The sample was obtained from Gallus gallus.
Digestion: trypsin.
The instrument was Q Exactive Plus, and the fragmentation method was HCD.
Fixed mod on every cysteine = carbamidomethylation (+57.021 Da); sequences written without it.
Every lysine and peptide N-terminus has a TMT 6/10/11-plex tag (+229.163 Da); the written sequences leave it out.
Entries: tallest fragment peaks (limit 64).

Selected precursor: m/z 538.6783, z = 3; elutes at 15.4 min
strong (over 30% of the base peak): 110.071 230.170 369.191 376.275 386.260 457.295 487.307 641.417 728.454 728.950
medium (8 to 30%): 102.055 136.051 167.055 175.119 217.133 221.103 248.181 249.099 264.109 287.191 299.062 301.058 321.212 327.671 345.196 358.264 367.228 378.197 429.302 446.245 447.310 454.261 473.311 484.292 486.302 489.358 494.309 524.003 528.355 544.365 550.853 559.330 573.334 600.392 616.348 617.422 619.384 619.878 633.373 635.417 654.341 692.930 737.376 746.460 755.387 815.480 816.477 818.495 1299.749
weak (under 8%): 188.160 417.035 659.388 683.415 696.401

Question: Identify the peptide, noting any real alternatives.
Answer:
* DTLGKPPAK | 99%

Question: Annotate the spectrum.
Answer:
ion	m/z
y1 +K	376.275
y2 +A	447.310
y3 +P	544.365
y4 +P	641.417
y4^2	321.212
y6^2 +GK	528.355
y8^2 +TL	635.417
b1 +D	345.196
b2 +T	446.245
b3 +L	559.330
b4 +G	616.348
b5^2 +K	487.307
b8^2 +PPA	619.878
y1-H2O	358.264
y2-H2O	429.302
intact tag	230.170

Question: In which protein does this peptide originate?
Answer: Protein O-glucosyltransferase 1 (POGLUT1, A0A8V0XUP7), residues 260 to 268; number of other genes with the same peptide: 1.

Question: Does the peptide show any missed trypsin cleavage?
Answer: The peptide contains none.

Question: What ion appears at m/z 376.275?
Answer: m/z 376.275, ion y1, the last residue (K), charge 1+.